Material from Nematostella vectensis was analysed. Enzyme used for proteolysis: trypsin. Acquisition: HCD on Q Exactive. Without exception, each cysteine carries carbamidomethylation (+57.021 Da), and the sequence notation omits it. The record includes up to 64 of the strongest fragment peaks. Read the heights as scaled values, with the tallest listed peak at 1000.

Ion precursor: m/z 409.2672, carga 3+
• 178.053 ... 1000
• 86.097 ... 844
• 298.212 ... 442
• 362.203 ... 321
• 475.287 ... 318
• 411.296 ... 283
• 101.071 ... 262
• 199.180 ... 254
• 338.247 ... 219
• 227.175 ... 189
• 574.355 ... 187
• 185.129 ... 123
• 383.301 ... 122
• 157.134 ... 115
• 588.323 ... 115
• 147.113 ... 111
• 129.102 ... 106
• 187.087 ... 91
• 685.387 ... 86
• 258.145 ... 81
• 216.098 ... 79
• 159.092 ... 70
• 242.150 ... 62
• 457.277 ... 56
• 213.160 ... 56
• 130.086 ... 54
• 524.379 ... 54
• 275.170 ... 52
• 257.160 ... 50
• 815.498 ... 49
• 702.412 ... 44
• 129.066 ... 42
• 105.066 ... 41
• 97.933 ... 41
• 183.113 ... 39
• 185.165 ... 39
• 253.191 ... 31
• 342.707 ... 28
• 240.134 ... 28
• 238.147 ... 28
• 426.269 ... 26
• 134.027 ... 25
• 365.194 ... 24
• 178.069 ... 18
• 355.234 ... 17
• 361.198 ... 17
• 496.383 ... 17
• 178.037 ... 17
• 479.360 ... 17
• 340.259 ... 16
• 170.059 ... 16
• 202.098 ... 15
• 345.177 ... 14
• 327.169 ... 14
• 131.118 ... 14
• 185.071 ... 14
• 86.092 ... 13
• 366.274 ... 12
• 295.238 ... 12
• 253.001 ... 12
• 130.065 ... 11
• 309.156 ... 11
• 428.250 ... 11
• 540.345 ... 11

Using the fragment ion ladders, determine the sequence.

Taking the precursor at m/z 409.2672 with its charge of 3+, we get a neutral mass of 1224.780 Da.

y ladder from the C-terminus, baseline water + proton = 19.018:
y1 147.113: +128.095 = K
y2 275.170: +128.057 = Q
y3 362.203: +87.033 = S
y4 475.287: +113.084 = L/I
y5 574.355: +99.068 = V
y6 702.412: +128.057 = Q
y7 815.498: +113.086 = L/I
Intact peptide (MH+) less the final y ion: 410.29 = a gap that this step does not resolve

b ladder, read from the N-terminal end, beginning with a proton (1.007):
b2 227.175: +226.168 = a gap consistent with L/I + L/I
b3 298.212: +71.037 = A
b4 411.296: +113.084 = L/I
b5 524.379: +113.083 = L/I

Combined: [226.168 Da]ALLQVLSQK. These steps give only the mass of each gap. Mass does not tell L from I, so L stands for either.

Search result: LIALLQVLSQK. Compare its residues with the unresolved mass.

LI accounts for the 226.168 gap (calc. 226.168).
The whole peptide comes to 1224.781 Da, against 1224.780 measured.

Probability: 99%
Fragment assignments:
ion	m/z
y1 +K	147.11
y2 +Q	275.17
y3 +S	362.20
y4 +L	475.29
y4++	238.15
y5 +V	574.36
y6 +Q	702.41
y7 +L	815.50
b2 +LI	227.18
b3 +A	298.21
b4 +L	411.30
b5 +L	524.38
y1-H2O	129.10
y1-NH3	130.09
y2-H2O	257.16
y2-NH3	258.15
y3-NH3	345.18
y4-H2O	457.28
y6-NH3	685.39
y6-H2O++	342.71
a2	199.18
a4	383.30
a5	496.38
internal IA-CO	157.13
internal IA	185.13
internal VL-CO	185.17
internal VL	213.16
internal SQ	216.10
internal LQ	242.15
internal LLQ	355.23
internal ALLQ	426.27
internal QVLS	428.25
immonium L/I	86.10
immonium Q	101.07